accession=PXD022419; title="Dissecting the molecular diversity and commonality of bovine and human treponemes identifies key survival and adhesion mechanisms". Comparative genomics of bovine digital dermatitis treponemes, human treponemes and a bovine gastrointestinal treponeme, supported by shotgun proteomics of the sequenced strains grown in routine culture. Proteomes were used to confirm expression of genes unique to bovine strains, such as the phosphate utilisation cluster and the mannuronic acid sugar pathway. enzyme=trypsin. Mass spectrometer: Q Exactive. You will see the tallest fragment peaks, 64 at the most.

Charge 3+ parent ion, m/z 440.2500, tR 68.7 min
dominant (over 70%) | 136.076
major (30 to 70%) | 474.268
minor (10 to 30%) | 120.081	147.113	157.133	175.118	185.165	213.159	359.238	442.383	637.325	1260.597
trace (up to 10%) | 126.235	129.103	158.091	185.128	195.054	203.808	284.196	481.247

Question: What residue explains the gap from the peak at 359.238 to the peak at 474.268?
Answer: The separation is 115.030, consistent with aspartate (D) at residue mass 115.027.

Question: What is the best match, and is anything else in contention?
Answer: {"IVAIADVYDALR": 0.99}

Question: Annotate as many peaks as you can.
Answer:
ion	m/z
immonium Y	136.076
internal-AI-28	157.133
y(1)-17	158.091
y(1)	175.118
internal-AI	185.128
a(2)	185.165
b(2)	213.159
b(3)	284.196
y(3)	359.238
y(4)	474.268
y(5)	637.325